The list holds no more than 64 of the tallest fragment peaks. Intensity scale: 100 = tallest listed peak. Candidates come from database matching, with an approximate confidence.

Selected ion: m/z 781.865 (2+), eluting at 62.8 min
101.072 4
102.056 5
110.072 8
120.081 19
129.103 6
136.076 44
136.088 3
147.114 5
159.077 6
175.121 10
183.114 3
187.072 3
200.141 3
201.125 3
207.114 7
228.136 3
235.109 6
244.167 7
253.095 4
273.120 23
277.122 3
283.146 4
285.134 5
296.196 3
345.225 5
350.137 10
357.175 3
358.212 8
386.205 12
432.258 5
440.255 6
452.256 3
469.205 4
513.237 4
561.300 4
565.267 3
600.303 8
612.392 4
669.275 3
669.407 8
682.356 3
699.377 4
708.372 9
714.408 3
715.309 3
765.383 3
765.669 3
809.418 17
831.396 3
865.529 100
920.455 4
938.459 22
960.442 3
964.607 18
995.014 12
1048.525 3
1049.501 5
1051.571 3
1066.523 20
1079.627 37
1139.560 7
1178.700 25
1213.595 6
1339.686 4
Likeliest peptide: ADYFQETFESVAR
ID confidence: 99%
Alternative assignments: none found
PTMs: none; Monoisotopic mass: 1561.7049 Da; Share of listed intensity explained: 34%; Bond coverage: 10 of 12; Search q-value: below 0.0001; Taxon: Saccharomyces cerevisiae; Residues whose order the peaks leave open: A1-D2, V11-A12
Labelled peaks: y1 = 175.121 | y3 = 345.225 | y4 = 432.258 | y5 = 561.300 | y6 = 708.372 | y7 = 809.418 | y8 = 938.459 | y9 = 1066.523 | y10 = 1213.595 | b2 = 187.072 | b3 = 350.137 | y8-H2O = 920.455 | y9-H2O = 1048.525 | y9-NH3 = 1049.501 | a2 = 159.077 | immonium Q = 101.072 | immonium E = 102.056 | immonium F = 120.081 | immonium Y = 136.076

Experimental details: Derived from Saccharomyces cerevisiae. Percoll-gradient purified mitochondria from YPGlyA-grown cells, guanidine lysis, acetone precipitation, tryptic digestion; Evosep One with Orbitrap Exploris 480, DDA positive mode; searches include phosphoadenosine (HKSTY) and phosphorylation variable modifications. Sample conditions: material: mitochondria; genotype: fmp40 deletion; method: Orbitrap Exploris 480, DDA positive mode. The proteins had been digested by trypsin. Acquired with HCD fragmentation.